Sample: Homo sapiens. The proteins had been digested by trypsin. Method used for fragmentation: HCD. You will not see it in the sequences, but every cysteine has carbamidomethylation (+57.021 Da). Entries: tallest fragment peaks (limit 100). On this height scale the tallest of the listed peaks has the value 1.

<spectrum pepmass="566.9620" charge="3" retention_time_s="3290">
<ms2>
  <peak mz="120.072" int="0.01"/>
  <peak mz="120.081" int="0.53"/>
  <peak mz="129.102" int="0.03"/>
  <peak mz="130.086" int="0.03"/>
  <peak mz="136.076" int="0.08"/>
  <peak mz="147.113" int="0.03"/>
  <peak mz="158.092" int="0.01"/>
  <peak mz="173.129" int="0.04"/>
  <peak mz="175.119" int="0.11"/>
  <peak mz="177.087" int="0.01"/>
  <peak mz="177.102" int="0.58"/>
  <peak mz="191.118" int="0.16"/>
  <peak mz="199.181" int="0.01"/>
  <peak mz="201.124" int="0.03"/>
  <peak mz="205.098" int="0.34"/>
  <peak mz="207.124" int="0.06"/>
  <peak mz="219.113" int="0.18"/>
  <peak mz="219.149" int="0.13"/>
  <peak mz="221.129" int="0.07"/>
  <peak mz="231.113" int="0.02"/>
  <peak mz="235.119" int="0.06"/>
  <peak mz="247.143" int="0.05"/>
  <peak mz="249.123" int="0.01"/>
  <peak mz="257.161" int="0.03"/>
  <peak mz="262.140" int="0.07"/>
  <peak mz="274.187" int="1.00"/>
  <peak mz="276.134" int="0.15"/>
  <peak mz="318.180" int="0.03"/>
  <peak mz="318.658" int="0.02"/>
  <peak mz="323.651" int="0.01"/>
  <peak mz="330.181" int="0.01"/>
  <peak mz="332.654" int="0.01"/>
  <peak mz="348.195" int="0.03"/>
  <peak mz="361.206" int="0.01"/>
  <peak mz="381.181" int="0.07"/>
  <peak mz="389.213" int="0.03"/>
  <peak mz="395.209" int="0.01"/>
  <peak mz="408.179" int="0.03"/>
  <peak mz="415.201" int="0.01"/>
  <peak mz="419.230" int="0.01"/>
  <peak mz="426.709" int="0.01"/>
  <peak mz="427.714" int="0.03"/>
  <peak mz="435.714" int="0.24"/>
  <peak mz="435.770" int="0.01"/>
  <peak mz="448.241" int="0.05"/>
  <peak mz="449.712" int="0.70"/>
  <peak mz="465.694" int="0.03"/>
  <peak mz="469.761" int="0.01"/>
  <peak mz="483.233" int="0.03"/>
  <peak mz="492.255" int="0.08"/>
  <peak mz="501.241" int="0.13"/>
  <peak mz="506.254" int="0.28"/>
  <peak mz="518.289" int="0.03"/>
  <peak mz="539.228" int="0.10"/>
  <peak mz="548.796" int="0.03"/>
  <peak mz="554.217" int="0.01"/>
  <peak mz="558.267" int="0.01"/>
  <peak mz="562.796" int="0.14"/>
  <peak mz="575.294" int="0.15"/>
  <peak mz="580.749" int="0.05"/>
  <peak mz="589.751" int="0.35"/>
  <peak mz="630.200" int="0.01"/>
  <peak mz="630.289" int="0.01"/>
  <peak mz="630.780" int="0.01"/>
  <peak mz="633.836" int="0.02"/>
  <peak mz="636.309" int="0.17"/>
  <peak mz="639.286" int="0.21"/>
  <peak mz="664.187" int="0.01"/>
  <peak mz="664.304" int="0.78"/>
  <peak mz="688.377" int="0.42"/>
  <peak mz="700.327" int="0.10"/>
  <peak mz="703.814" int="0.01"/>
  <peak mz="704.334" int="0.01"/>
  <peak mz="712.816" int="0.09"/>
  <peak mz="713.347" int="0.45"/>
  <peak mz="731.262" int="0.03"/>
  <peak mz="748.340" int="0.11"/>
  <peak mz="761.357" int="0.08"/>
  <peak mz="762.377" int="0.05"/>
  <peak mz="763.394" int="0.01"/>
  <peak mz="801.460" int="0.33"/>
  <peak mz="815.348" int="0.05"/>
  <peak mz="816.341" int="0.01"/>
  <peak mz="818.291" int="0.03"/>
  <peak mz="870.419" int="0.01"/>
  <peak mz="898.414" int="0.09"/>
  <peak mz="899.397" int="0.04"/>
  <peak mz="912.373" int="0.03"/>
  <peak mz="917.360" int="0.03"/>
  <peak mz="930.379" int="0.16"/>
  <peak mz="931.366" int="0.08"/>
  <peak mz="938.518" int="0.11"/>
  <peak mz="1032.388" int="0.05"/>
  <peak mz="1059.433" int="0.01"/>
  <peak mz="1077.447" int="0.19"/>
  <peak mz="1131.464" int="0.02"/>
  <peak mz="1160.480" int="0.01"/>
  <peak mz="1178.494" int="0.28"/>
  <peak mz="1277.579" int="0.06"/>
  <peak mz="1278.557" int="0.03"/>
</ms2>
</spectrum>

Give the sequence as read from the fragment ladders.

The precursor sits at m/z 566.9620 with charge 3+, so the neutral mass is 1697.864 Da.

Starting from water plus a proton (19.018), the y series reads from the C-terminus:
y1 175.119: +156.101 = R
y2 274.187: +99.068 = V
y3 389.213: +115.026 = D
y4 575.294: +186.081 = W
y5 688.377: +113.083 = L/I
y6 801.460: +113.083 = L/I
y7 938.518: +137.058 = H
Between the last y ion and the whole peptide (MH+): 760.35 = a gap (residues unknown)

With a proton (1.007) as the starting point, the b ladder from the N-terminus reads:
b? 501.241: +500.234 = a gap (residues unknown)
b? 664.304: +163.063 = Y
b? 761.357: +97.053 = P
b? 898.414: +137.057 = H

So far the sequence reads <gap 500.234>YPHLLWDVR, with masses in place of the unread parts. Mass does not tell L from I, so L stands for either.

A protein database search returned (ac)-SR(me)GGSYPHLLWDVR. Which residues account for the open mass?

The gap of 500.234 is (ac)-SR(me)GGS, calculated 500.234.
Peptide mass: 1697.864 Da (calculated).

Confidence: 0.99
Marked peaks: [(274.187, "y2"), (664.304, "b6"), (449.712, "b8^2"), (713.347, "b12^2"), (688.377, "y5"), (801.460, "y6"), (506.254, "b9^2"), (636.309, "a6"), (575.294, "y4"), (562.796, "b10^2"), (501.241, "b5"), (938.518, "y7"), (175.119, "y1"), (898.414, "b8"), (136.076, "imm. Y"), (761.357, "b7"), (381.181, "b7^2"), (235.119, "int(PH)"), (207.124, "int(PH-CO)"), (518.289, "y8^2"), (257.161, "y2-NH3"), (483.233, "b5-H2O"), (389.213, "y3"), (558.267, "y4-NH3"), (323.651, "b6-H2O^2"), (158.092, "y1-NH3"), (870.419, "a8"), (469.761, "y7^2"), (332.654, "b6^2")]
Further peaks fit a co-eluting peptide: GFAFVTFDDHDSVDK/3 at m/z 567.26, with y1 147.113, b2 205.098, y2 262.140, b3 276.134, y3 361.206, y4 448.241, y6 700.327, y7 815.348, y8 930.379, y9 1077.447, y10 1178.494